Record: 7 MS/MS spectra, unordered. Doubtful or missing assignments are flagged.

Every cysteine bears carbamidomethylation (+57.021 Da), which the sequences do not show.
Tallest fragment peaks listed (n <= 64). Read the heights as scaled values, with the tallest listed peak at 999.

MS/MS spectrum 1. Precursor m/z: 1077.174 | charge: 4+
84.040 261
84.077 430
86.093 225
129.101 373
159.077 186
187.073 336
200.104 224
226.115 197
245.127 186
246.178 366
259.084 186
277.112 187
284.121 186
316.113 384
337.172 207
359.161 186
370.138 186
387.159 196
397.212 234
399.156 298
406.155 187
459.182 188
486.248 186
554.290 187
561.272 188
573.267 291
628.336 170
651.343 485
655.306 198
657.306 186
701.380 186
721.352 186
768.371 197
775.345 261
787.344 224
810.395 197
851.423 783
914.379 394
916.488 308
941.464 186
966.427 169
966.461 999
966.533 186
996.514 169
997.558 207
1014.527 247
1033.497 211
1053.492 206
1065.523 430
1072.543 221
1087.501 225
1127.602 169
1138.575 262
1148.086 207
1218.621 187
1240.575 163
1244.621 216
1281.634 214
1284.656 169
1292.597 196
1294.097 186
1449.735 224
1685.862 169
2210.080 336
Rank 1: unassigned

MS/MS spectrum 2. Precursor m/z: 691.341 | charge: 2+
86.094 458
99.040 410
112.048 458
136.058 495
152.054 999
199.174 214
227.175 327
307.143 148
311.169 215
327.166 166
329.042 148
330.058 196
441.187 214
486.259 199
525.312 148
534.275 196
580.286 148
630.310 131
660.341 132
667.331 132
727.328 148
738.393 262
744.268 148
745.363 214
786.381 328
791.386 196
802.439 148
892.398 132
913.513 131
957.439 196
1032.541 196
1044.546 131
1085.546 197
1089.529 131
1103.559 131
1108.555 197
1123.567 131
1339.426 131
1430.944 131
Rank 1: unidentified

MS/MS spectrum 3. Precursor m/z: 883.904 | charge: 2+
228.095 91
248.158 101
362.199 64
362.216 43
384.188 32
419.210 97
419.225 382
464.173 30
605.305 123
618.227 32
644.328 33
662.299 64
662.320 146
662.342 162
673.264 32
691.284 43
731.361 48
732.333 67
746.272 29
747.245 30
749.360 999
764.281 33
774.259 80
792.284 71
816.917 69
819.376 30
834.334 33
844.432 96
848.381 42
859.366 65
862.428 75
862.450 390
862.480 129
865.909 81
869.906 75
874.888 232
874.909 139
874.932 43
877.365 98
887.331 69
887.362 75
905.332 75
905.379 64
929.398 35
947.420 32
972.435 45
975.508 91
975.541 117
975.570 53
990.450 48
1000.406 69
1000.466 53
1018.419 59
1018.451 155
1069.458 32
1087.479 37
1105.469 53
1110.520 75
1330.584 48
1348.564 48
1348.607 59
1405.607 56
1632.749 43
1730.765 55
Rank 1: no peptide assigned

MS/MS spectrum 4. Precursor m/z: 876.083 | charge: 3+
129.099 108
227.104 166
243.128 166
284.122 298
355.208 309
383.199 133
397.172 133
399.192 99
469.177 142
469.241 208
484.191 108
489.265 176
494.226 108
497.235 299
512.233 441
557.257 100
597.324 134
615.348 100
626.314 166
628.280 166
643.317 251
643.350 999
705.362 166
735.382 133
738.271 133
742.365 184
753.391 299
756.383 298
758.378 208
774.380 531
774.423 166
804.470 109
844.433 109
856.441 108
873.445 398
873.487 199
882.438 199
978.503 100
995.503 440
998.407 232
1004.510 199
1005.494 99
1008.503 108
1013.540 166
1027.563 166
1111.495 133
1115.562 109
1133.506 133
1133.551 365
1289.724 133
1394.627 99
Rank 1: TT(+79.97)DVTGTIELPEGVEMVMPGDNIK
Match probability: 0.35
Other contenders: T(+79.97)TDVTGTIELPEGVEMVMPGDNIK 0.35; TTDVT(+79.97)GTIELPEGVEMVMPGDNIK 0.15
Same sequence; the site is what is uncertain.
Protein: Elongation factor Tu (tufA, P0A6N3)
Taxon: Escherichia coli
What each peak is (best match):
643.35: y6
774.38: y7
512.23: internal-PEGVE
873.45: y8
1133.55: y10
497.24: internal-PGDNI
284.12: internal-PEG
756.38: y7-18
998.41: b9
1004.51: y9
489.27: y4
626.31: y6-17
738.27: b7-18
1111.50: b10
494.23: y9-17^2
557.26: b6-98
399.19: b4-98
1394.63: b13

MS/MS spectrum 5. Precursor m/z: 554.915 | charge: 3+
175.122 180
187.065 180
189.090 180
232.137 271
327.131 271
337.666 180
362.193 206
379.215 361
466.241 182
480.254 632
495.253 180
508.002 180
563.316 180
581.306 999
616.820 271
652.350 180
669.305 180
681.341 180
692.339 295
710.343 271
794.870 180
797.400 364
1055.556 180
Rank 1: DAQSALT(+79.97)VSETTFGR
Match probability: 0.35
Other contenders: DAQSALTVS(+79.97)ETTFGR 0.30; DAQS(+79.97)ALTVSETTFGR 0.25
Same sequence; the site is what is uncertain.
Protein: Large ribosomal subunit protein uL4 (rplD, P60725)
Taxon: Escherichia coli
What each peak is (best match):
581.31: y5
480.25: y4
379.22: y3
692.34: y6-18
232.14: y2
710.34: y6
175.12: y1

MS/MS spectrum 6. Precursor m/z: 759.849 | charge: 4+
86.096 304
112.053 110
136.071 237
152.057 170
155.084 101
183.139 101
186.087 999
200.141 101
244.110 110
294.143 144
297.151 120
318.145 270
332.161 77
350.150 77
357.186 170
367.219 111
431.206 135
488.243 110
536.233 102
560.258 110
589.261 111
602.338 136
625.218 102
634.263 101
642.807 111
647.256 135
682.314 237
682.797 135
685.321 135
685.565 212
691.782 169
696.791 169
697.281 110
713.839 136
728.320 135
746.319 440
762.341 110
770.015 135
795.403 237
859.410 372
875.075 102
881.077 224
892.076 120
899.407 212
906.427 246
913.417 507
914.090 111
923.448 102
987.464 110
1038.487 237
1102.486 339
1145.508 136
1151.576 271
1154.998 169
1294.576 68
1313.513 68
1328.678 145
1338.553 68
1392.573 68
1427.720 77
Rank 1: ANLPGY(+79.97)LGNCHSSGTVILDQLGEEHM(+15.99)K
Match probability: 0.35
Other contenders: ANLPGYLGNCHSS(+79.97)GTVILDQLGEEHM(+15.99)K 0.25; ANLPGYLGNCHS(+79.97)SGTVILDQLGEEHM(+15.99)K 0.25; ANLPGYLGNCHSSGT(+79.97)VILDQLGEEHM(+15.99)K 0.05
Same sequence; the site is what is uncertain.
Protein: Phosphopentomutase (deoB, P0A6K8)
Taxon: Escherichia coli
What each peak is (best match):
186.09: b2
913.42: y24^3
746.32: y6
859.41: y7
1102.49: y9
86.10: immonium L/I
1151.58: y10-64
1038.49: y9-64
795.40: y7-64
1328.68: y11
294.14: y2
431.21: y3
728.32: y6-18
560.26: y4
987.46: y8
1427.72: y12
1294.58: b24-18^2

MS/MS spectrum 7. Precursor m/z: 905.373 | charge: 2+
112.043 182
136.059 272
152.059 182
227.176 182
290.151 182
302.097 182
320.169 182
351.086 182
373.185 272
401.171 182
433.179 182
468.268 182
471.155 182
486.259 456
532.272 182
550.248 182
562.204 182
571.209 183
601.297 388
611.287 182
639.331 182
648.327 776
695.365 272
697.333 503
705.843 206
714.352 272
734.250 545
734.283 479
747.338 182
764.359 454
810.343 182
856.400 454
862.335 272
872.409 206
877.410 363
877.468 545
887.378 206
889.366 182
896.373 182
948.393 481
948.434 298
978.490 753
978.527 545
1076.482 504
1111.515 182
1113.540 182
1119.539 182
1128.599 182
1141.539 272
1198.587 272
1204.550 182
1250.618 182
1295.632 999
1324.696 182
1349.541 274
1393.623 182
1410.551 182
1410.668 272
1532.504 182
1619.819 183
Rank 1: DGEDPGYTLYDLS(+79.97)ER
Match probability: 0.99
Modified residues: phosphorylation on S13
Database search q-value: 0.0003
Protein: Glutamate decarboxylase beta (gadB, P69911)
Taxon: Escherichia coli
What each peak is:
1295.63: y11-98
648.33: y11-98^2
978.49: y8-98
734.25: b7
1076.48: y8
948.39: b9
486.26: y4-98
764.36: y6-98
601.30: y5-98
373.19: y3-98
862.34: y6
1141.54: y9-98
1198.59: y10-98
1410.67: y12-98
705.84: y12-98^2
571.21: b6
302.10: b3
471.16: y3
532.27: internal-PGYTL
810.34: y13-18^2
896.37: prec-18^2
1393.62: y11

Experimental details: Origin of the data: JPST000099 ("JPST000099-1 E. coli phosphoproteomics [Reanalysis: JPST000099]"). Taxonomy: Escherichia coli. The digesting enzyme was trypsin. Data acquired on TripleTOF 5600.